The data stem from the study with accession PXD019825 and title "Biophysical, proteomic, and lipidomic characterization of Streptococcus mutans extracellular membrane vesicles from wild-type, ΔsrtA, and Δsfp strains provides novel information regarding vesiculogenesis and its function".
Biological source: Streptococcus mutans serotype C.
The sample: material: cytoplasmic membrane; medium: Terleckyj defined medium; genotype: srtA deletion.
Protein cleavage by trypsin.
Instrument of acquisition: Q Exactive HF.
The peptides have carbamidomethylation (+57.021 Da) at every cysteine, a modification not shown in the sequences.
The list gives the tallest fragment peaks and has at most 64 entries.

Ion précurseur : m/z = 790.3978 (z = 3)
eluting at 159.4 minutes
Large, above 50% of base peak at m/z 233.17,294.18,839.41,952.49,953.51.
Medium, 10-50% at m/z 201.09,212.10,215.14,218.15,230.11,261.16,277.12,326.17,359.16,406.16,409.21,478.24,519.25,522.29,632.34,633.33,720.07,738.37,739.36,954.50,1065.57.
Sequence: LFEEITQEAENILTSEIDFK
Estimated probability: 99%
Chemical formula: C106H165N23O38
Precursor mass error: +1.3 ppm
Explained intensity: 80%
Bonds covered: 11 of 19
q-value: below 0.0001
Taxon: Streptococcus mutans
Neutral mass: 2368.172 Da
Fragment assignments: 201.09 -> internal EA, 212.10 -> internal TQ-H2O, 215.14 -> internal IT, 230.11 -> internal TQ, 233.17 -> a2, 261.16 -> b2, 277.12 -> internal FE, 294.18 -> y2, 326.17 -> y5^2, 406.16 -> internal FEE, 409.21 -> y3, 519.25 -> b4, 522.29 -> y4, 632.34 -> b5, 633.33 -> y5-H2O, 738.37 -> y6, 839.41 -> y7, 952.49 -> y8, 1065.57 -> y9